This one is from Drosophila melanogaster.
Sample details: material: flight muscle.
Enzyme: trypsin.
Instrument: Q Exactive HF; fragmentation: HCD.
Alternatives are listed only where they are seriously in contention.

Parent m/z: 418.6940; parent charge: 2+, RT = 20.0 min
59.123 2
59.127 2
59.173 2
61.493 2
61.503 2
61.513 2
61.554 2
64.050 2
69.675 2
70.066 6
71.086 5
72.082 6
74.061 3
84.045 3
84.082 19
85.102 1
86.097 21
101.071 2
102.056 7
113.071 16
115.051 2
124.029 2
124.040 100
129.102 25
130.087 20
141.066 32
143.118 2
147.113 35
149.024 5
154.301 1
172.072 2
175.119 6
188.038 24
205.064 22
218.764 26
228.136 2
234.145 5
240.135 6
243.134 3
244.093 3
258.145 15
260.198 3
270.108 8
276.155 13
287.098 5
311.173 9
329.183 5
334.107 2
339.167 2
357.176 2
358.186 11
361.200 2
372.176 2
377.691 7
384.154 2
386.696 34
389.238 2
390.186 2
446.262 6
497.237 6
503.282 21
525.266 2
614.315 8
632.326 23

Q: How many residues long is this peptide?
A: 8 residues in total.

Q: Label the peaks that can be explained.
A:
84.045  Imm-E-18
84.082  Imm-K-17
86.097  Imm-L/I
102.056  Imm-E
129.102  y1-18
130.087  y1-17
141.066  b2-64
147.113  y1
205.064  b2
228.136  int. GGL
244.093  int. EGG
258.145  y2-18
270.108  b3-64
276.155  y2
334.107  b3
357.176  int. EGGL
358.186  y7-64^2+
384.154  b5-64
386.696  p-64^2+
389.238  y3
390.186  y7^2+
446.262  y4
497.237  b6-64
503.282  y5
614.315  y6-18
632.326  y6

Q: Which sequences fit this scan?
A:
#1 GM[Oxidation]EGGLEK: firm, 99%

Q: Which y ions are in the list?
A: y1, y2, y3, y4, y5, y6 and y7.

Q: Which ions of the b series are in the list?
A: b2 and b3.

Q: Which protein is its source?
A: Titin (sls, Q9I7U4), residues 3370 to 3377.

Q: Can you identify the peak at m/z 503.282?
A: m/z 503.282 represents y5, namely the last 5 residues (GGLEK), charge 1+.